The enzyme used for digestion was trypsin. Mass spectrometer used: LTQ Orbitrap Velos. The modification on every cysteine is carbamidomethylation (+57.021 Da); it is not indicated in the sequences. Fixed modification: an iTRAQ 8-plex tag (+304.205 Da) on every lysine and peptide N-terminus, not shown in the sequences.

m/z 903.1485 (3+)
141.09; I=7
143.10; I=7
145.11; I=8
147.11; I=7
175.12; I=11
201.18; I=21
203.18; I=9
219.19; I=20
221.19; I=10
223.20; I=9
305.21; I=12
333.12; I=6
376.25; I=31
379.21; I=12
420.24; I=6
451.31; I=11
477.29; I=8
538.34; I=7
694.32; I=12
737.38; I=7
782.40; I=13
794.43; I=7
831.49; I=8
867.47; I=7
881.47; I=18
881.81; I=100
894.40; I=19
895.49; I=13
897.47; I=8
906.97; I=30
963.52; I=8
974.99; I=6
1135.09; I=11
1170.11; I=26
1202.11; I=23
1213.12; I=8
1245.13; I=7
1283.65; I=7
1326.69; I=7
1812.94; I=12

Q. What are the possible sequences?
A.
1) ATGM[Oxidation]TIPEIFKAEGEEGFR	firm, 99%

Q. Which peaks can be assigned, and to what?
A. 175.12 y1, 379.21 y3, 694.32 y6, 894.40 y8, 1326.69 y9, 737.38 y10^2, 1812.94 y13, 906.97 y13^2, 963.52 y14^2, 376.25 b1, 477.29 b2, 782.40 b5, 895.49 b6, 831.49 b6-CH4SO, 881.81 prec-CH4SO^3, 897.47 prec-NH3^3

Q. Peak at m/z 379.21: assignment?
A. m/z: 379.21 | Ion: y3 | Description: the last 3 residues (GFR), charge 1+

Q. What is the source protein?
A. shikimate kinase (PHATRDRAFT_49363, B7GAC8), residues 125 to 143.